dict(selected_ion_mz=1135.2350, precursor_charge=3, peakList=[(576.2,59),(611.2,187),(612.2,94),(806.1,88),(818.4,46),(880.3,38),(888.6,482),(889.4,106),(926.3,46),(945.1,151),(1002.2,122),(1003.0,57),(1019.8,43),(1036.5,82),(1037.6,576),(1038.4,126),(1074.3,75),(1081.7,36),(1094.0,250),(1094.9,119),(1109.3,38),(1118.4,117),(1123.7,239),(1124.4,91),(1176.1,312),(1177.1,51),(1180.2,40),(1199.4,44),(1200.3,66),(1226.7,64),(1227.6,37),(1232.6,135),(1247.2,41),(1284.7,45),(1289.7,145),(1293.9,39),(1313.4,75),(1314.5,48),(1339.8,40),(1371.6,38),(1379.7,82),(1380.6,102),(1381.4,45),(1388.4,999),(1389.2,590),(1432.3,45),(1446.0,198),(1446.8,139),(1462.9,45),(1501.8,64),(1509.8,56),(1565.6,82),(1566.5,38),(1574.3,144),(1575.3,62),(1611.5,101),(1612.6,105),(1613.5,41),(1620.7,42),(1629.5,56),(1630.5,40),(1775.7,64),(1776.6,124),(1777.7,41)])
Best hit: QQEQDPTNLYIANLPLNFKENDLENMLAK (99%)
Mods: none
Elemental formula: C149H235N39O50S
Calculated mass: 3402.6766 Da
Error: +1.9 ppm
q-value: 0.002
Peptide ends: one end was not made by the enzyme
Residues the ladder does not order: T7-N8, P15-L16, N17-D22, L23-E24, N25-K29
Annotation:
576.2 → y5
611.2 → b5-H2O
612.2 → b5-H2O iso1
806.1 → b14-H2O^2
818.4 → y7
888.6 → y15^2
945.1 → y16^2
1002.2 → y17^2
1036.5 → b9-H2O
1037.6 → y18^2
1094.0 → y19^2
1176.1 → y20^2
1199.4 → b10-H2O
1232.6 → y21^2
1284.7 → b22-H2O^2
1293.9 → b22^2
1339.8 → y23^2
1379.7 → y24-NH3^2 or y24-H2O^2
1388.4 → y24^2
1446.0 → y25^2
1462.9 → b25-H2O^2
1509.8 → y26^2
1565.6 → y13
1566.5 → y13 iso1
1574.3 → y27^2

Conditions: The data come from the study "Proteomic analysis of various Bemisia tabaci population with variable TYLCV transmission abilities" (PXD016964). The sample material stems from Bemisia tabaci. The sample: material: whole adult insects; medium: cotton seedlings. The protease here was trypsin. Instrument | LTQ Orbitrap Velos. MS2 resolution: low (0.5 m/z tolerance).